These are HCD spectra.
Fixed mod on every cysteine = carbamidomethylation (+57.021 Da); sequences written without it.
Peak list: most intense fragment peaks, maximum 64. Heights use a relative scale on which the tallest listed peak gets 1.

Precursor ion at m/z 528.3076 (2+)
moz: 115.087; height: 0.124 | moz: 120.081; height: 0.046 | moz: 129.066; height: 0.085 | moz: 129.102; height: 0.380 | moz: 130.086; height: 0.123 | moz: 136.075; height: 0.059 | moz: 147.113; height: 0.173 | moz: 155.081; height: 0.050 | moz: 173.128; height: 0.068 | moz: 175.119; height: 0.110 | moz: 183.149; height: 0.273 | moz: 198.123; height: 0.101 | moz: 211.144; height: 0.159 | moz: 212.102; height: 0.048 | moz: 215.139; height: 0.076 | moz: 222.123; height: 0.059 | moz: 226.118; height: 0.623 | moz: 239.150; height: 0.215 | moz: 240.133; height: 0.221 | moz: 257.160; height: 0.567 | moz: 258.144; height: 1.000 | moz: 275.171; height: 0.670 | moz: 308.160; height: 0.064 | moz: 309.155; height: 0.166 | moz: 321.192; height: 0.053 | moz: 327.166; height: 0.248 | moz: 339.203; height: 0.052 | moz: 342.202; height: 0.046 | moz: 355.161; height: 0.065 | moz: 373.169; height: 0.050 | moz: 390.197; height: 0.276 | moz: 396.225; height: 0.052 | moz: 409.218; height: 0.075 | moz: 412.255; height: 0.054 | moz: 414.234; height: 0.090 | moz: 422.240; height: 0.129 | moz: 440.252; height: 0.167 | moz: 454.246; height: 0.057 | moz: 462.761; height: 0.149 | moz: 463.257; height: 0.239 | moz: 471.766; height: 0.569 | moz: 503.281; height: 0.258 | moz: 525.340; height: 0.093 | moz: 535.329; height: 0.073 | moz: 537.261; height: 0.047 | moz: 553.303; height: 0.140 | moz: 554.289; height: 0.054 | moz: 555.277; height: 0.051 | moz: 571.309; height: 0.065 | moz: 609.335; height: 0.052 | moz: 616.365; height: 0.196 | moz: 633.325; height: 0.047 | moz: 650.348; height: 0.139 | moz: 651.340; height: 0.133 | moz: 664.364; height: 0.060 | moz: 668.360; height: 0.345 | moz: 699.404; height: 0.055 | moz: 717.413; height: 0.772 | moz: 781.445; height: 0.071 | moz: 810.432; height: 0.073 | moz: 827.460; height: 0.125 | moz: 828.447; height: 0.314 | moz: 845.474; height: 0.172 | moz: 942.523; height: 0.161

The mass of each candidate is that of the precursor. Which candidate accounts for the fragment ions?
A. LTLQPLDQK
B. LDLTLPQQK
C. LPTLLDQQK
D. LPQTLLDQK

D, i.e. LPQTLLDQK. b and y ions matched: 8 for A, 6 for B, 7 for C and 13 for D.

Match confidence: confident, 99%
Identified fragments:
129.102  y1-H2O
130.086  y1-NH3
147.113  y1
183.149  a2
198.123  int PQ-CO
211.144  b2
215.139  int TL
226.118  int PQ
257.160  y2-H2O
258.144  y2-NH3
275.171  y2
309.155  int PQT-H2O
321.192  b3-H2O
327.166  int PQT
339.203  b3
342.202  int LLD
373.169  y3-NH3
390.197  y3
412.255  a4
414.234  y7-H2O++
422.240  b4-H2O
440.252  b4
462.761  y8-H2O++
463.257  y8-NH3++
471.766  y8++
503.281  y4
616.365  y5
668.360  int PQTLLD
699.404  y6-H2O
717.413  y6
781.445  b7
827.460  y7-H2O
828.447  y7-NH3
845.474  y7
942.523  y8